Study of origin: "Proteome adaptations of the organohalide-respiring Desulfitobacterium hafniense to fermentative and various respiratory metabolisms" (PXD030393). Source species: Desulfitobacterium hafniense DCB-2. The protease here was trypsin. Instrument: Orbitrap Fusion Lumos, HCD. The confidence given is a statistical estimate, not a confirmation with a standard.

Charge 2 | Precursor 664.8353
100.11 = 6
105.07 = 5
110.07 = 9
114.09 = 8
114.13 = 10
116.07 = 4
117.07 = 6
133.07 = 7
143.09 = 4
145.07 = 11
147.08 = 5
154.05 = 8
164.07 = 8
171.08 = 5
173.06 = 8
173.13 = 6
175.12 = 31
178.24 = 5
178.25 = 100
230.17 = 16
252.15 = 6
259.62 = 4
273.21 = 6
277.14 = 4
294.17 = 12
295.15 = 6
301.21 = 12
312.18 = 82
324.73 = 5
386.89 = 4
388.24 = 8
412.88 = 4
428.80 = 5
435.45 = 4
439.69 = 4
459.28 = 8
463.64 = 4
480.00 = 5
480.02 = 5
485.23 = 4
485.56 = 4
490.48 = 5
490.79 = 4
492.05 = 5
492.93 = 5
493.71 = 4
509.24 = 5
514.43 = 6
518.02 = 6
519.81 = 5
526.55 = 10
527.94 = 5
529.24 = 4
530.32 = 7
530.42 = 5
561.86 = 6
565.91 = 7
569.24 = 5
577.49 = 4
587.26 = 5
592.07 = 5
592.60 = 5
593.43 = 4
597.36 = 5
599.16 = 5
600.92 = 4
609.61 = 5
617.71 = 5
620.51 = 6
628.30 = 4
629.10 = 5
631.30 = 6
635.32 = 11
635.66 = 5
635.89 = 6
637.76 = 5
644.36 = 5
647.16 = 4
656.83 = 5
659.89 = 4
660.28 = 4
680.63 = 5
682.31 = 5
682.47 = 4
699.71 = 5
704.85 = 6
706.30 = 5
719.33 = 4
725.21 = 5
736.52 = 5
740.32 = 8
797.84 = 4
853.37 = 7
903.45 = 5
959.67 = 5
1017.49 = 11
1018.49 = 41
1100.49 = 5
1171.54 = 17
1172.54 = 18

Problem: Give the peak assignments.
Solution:
110.07 → immonium H
175.12 → y(1)+
230.17 → cleaved tag
273.21 → a(1)+
294.17 → y(2)-H2O+
295.15 → y(2)-NH3+
301.21 → b(1)+
312.18 → y(2)+
388.24 → b(2)+
459.28 → b(3)+
530.32 → b(4)+
644.36 → b(5)+
853.37 → y(8)-NH3+
1017.49 → b(9)+

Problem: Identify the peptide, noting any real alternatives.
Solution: (tmt)-ASAANSGNDHR
Chance of being right: 99%

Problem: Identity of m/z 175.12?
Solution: For m/z 175.12, the assignment is y(1)+: the last residue (R), charge 1+.

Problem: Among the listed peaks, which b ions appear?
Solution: b1, b2, b3, b4, b5 and b9.

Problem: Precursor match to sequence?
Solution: Theoretical m/z 664.8289; mass error +9.7 ppm.